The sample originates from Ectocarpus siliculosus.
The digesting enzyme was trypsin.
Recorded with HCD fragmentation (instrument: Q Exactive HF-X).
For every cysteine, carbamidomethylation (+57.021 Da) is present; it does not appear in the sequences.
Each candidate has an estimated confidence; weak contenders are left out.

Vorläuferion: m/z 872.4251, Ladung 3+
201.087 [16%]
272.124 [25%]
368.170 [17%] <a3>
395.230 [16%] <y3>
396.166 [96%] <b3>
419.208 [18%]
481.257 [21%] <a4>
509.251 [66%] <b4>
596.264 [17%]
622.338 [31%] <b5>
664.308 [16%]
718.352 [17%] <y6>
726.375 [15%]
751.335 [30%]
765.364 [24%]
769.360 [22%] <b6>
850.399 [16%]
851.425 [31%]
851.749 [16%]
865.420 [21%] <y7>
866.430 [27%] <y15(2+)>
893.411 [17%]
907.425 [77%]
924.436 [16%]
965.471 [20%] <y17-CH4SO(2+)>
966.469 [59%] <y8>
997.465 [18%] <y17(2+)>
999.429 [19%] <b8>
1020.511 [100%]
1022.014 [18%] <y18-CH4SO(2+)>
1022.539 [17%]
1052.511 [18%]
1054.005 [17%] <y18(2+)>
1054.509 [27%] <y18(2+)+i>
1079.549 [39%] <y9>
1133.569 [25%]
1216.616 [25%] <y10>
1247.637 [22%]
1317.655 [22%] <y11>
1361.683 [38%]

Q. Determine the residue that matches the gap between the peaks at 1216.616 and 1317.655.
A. Subtraction gives 101.039, which matches the residue mass of threonine (T) (101.048).

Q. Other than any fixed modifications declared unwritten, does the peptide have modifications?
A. Yes, specifically cyclisation to pyroglutamate on the N-terminus and oxidation on M6.

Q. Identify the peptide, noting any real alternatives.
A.
  (pyro)-QFHLIM(ox)DDVSITHLTFGHEFTK (prob. 99%)